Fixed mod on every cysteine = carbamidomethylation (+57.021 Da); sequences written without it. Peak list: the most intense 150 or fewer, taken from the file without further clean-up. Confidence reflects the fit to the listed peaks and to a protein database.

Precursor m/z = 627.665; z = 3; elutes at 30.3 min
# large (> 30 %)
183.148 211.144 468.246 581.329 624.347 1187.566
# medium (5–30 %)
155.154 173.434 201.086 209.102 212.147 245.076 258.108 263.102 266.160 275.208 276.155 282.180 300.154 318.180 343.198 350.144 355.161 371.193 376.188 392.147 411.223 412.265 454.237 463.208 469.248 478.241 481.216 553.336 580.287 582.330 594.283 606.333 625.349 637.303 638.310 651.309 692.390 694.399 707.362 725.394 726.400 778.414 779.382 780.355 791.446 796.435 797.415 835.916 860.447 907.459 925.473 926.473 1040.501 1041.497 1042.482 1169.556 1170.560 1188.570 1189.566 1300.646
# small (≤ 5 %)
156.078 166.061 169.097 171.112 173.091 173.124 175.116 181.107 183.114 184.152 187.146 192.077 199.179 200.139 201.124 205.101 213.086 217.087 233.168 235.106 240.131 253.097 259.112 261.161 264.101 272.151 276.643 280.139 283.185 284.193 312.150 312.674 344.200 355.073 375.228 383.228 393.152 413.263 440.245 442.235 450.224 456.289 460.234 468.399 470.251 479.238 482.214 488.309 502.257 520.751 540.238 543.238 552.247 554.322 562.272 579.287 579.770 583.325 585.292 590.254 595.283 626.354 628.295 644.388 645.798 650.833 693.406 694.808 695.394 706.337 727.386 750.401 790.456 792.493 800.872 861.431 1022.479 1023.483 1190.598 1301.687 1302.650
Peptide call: [Delta:H(2)C(2)]-IAAEGLIFDEATPDHKK
Match probability: 0.90
Modifications: an acetaldehyde adduct on the N-terminus
Calculated mass: 1879.9680 Da
Share of listed intensity explained: 69%
Backbone bonds with an ion: 13 of 16
Taxon: Fusobacterium nucleatum
Neutral mass: 1879.973 Da
Interpreted peaks: y2 +KK = 275.208; y3 +H = 412.265; y5 +PD = 624.347; y5^2 = 312.674; y6 +T = 725.394; y7 +A = 796.435; y8 +E = 925.473; y9 +D = 1040.501; y9^2 = 520.751; y10 +F = 1187.566; y10^2 = 594.283; y11 +I = 1300.646; y11^2 = 650.833; y12^2 +L = 707.362; y15^2 +AEG = 835.916; b2 +[Delta:H(2)C(2)]-IA = 211.144; b3 +A = 282.180; b4 +E = 411.223; b5 +G = 468.246; b6 +L = 581.329; b7 +I = 694.399; y5-H2O = 606.333; y7-H2O = 778.414; y8-H2O = 907.459; y8-H2O^2 = 454.237; y9-H2O = 1022.479; y9-NH3 = 1023.483; y10-H2O = 1169.556; y10-H2O^2 = 585.292; a2 = 183.148; a4 = 383.228; a6 = 553.336; internal GL = 171.112; internal AT = 173.091; internal AE = 201.086; internal PD = 213.086; internal FD-CO = 235.106; internal DE = 245.076; internal AEG = 258.108; internal IF = 261.161; internal FD = 263.102; internal HK = 266.160; internal EGL = 300.154; internal PDH = 350.144; internal AEGL = 371.193; internal IFD = 376.188; internal FDE = 392.147; internal PDHK = 478.241; a2 M+1 = 184.152; b2 M+1 = 212.147; internal AEG M+1 = 259.112; b3 M+1 = 283.185; internal FDE M+1 = 393.152; b5 M+1 = 469.248; b5 M+2 = 470.251; b6 M+1 = 582.330; y5 M+1 = 625.349; y5 M+2 = 626.354; y6 M+1 = 726.400; y8 M+1 = 926.473; y9 M+1 = 1041.497; y10-H2O M+1 = 1170.560; y10 M+1 = 1188.570; y10 M+2 = 1189.566

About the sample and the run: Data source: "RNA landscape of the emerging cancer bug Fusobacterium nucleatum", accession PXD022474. The sample derives from Fusobacterium nucleatum subsp. nucleatum ATCC 23726. The study maps the RNA landscape of Fusobacterium nucleatum and tests the regulatory sRNA FoxI by proteomics. Total protein or outer membrane fractions were analysed from bacteria carrying an empty vector, a FoxI overexpression plasmid, or a plasmid expressing the mutant FoxI-3C, with a gel region of interest analysed. Peptides were generated by digestion with trypsin. Acquisition details: instrument Orbitrap Fusion, fragmentation HCD.